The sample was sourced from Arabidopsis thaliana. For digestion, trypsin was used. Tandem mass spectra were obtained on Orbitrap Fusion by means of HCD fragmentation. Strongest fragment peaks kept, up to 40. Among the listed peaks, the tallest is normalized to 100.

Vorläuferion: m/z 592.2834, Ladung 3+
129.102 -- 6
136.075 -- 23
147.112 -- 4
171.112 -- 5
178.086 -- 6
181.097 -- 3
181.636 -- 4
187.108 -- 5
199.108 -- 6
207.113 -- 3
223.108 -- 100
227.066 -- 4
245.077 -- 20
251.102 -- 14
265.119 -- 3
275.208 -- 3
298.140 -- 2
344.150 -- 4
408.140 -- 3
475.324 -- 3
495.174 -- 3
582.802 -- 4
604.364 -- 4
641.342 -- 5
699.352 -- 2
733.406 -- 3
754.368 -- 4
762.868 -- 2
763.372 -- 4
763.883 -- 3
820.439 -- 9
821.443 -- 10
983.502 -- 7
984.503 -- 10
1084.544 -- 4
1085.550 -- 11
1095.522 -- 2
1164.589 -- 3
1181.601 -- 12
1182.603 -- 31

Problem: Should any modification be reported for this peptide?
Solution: None to report.

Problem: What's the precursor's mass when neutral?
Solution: Evaluating 3 × (m/z − 1.00728) gives 1773.828 Da.

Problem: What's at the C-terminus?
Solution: The residue is lysine (K).

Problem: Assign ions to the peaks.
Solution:
- 147.112: y1 +K
- 275.208: y2 +K
- 475.324: y4 +SL
- 604.364: y5 +E
- 733.406: y6 +E
- 820.439: y7 +S
- 983.502: y8 +Y
- 1084.544: y9 +T
- 1181.601: y10 +P
- 762.868: y13++ +EDV
- 251.102: b2 +SY
- 495.174: b4 +ED
- 129.102: y1-H2O
- 1164.589: y10-NH3
- 754.368: y13-NH3++
- 223.108: a2
- 171.112: int. PT-CO
- 181.097: int. PT-H2O
- 199.108: int. PT
- 227.066: int. ED-H2O
- 245.077: int. ED
- 265.119: int. TY
- 408.140: int. YED
- 136.075: Imm-Y
- 763.372: y13++ M+1

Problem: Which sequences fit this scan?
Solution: SYEDVPTYSEESLKK
Estimated confidence: 99%

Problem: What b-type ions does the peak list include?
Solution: b2 and b4.

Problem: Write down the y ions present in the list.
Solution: y1, y2, y4, y5, y6, y7, y8, y9, y10 and y13.

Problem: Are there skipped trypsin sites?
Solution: 1, C-terminal to K14.

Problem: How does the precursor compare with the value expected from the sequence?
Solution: theoretical_mz=592.2842; error=-1.4 ppm.